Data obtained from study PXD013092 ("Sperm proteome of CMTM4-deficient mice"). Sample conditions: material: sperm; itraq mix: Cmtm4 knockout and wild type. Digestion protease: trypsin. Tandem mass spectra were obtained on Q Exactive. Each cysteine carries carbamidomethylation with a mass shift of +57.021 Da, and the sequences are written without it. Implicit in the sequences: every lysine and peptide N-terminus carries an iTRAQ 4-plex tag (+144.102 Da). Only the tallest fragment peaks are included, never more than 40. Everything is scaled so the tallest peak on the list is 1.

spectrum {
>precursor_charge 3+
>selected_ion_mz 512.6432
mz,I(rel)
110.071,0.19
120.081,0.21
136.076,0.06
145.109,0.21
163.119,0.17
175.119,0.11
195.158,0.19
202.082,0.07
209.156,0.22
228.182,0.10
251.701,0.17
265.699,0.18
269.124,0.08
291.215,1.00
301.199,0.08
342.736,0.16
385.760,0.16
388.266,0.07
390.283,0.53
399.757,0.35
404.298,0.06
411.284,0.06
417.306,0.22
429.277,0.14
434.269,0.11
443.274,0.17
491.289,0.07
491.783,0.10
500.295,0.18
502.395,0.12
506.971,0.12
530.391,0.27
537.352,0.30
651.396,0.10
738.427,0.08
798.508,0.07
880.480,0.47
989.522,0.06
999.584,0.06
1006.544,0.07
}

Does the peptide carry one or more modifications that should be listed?
Negative.

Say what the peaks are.
120.081: immonium F; 145.109: intact tag; 202.082: int(NS); 209.156: b1^2; 265.699: b2^2; 269.124: int(PGN); 291.215: y1; 342.736: b4^2; 390.283: y2; 399.757: b5^2; 417.306: b1; 434.269: b6-18^2; 443.274: b6^2; 491.289: b7-18^2; 491.783: b7-17^2; 500.295: b7^2; 502.395: a2; 506.971: precursor-17^3; 530.391: b2; 537.352: y3; 651.396: y4; 738.427: y5; 798.508: b5; 989.522: y8-17; 999.584: b7; 1006.544: y8

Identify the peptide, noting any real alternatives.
{"KIPGNSNFVK": 0.90}

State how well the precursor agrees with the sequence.
The error is -7.7 ppm, given a calculated m/z of 512.6472.

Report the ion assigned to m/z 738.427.
The peak at m/z 738.427 is the ion y5, which here means the last 5 residues (SNFVK), charge 1+.

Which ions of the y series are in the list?
y1, y2, y3, y4, y5 and y8.